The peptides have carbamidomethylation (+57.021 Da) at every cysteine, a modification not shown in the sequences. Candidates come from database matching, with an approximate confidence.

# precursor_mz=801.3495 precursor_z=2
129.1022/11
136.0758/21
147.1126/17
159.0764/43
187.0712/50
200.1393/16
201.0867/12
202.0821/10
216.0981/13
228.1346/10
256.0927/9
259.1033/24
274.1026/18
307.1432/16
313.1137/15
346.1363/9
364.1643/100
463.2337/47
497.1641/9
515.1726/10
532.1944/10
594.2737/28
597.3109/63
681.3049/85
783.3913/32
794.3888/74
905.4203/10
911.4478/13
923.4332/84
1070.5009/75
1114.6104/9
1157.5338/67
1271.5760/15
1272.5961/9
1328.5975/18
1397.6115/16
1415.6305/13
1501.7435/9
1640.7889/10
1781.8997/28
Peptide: DASGNSFELSMVGCK (0.99)
Modifications: only the fixed ones | Theoretical neutral mass: 1600.6861 Da | Share of listed intensity explained: 79% | Cleavages seen: 13 of 14 | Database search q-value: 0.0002 | Measured neutral mass: 1600.684 Da | Residues the ladder does not order: D1-A2
Assignments: 129.10 y1-H2O, 147.11 y1, 159.08 a2, 187.07 b2, 202.08 internal NS, 216.10 internal ASG, 256.09 b3-H2O, 259.10 internal SGN, 274.10 b3, 307.14 y2, 313.11 b4-H2O, 346.14 internal SGNS, 364.16 y3, 463.23 y4, 515.17 b6-NH3, 532.19 b6, 594.27 y5, 681.30 y6, 794.39 y7, 905.42 y8-H2O, 923.43 y8, 1070.50 y9, 1157.53 y10, 1271.58 y11, 1328.60 y12, 1397.61 y13-H2O, 1415.63 y13

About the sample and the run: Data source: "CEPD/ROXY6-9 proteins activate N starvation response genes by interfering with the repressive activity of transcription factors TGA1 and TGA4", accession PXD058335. Species sampled: Arabidopsis thaliana. The sample: strain: Col-0; material: root; treatment: biotin 150 µM, 1 h; extract: streptavidin pull-down of biotinylated proteins. For digestion, trypsin was used. Measurements were performed with Q Exactive HF as the instrument. The peak lists were processed by MaxQuant, which moves fragments of known charge to their 1+ m/z.